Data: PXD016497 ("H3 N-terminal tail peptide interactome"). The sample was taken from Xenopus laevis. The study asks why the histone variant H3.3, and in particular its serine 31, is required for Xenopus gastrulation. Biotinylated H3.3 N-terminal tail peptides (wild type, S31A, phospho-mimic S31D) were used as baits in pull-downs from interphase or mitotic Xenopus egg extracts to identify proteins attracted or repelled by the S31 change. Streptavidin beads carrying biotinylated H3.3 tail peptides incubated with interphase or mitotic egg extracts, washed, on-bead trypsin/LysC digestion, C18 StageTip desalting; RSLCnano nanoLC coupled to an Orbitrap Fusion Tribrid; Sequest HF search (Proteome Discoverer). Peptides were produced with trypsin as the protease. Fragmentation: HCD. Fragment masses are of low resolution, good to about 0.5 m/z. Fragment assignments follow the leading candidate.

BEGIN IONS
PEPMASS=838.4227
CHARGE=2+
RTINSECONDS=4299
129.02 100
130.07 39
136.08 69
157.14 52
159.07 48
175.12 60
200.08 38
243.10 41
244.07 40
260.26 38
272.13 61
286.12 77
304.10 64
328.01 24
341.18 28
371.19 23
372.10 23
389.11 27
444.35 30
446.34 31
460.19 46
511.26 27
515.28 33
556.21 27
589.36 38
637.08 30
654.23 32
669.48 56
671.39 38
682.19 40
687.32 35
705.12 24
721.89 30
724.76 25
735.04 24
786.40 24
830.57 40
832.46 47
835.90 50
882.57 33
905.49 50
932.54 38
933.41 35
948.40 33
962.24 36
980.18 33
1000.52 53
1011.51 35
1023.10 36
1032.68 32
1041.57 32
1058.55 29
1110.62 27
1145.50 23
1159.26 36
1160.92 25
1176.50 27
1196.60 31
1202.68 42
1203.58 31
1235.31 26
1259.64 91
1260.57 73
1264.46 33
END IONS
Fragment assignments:
y(12) 1259.64
b(3)-H2O 286.12
y(12) M+1 1260.57
b(3) 304.10
b(2) 175.12
y(4) 460.19
y(11) 1202.68
y(2) 260.26
y(5) 589.36
y(8) 932.54
y(11) M+1 1203.58
a(4) 389.11
y(10) 1145.50
Candidate peptides:
  SSELGGNVDEVESLIK [99%]
Elemental formula: C70H118N18O29
Theoretical neutral mass: 1674.8312 Da
Mass error: -0.2 ppm
Explained intensity: 26%
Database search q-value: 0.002
Observed mass: 1674.831 Da